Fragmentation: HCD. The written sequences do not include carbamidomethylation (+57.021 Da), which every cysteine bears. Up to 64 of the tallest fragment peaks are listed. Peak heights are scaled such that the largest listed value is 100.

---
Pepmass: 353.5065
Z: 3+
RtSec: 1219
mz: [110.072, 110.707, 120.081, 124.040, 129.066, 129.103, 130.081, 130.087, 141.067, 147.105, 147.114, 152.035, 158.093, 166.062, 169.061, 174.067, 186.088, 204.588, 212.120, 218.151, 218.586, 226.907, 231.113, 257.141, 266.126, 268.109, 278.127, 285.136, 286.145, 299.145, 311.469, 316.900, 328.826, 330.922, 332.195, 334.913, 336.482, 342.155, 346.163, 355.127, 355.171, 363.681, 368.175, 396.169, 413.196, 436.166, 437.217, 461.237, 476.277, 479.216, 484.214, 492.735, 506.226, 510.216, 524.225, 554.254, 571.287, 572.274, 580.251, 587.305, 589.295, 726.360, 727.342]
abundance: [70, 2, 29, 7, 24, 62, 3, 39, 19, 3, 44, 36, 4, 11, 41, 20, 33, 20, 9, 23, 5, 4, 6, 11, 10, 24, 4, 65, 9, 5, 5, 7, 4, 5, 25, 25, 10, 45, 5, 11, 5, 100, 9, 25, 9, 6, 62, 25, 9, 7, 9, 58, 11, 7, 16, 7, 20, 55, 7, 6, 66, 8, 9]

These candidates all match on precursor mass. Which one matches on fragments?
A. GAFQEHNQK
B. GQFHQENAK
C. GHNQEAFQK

B fits best. Tally of matched b and y ions: 2 for A, 9 for B and 1 for C.

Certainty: confident
Peak identities: 110.072 = immonium H | 120.081 = immonium F | 129.103 = y1-H2O | 130.087 = y1-NH3 | 147.114 = y1 | 158.093 = a2 | 169.061 = b2-NH3 | 186.088 = b2 | 218.151 = y2 | 257.141 = FH-CO internal | 266.126 = HQ internal | 285.136 = FH internal | 286.145 = y5-H2O 2+ | 332.195 = y3 | 355.171 = y6-NH3 2+ | 363.681 = y6 2+ | 413.196 = QFH internal | 437.217 = y7 2+ | 461.237 = y4 | 492.735 = y8-NH3 2+ | 571.287 = y5-H2O | 572.274 = y5-NH3 | 589.295 = y5 | 726.360 = y6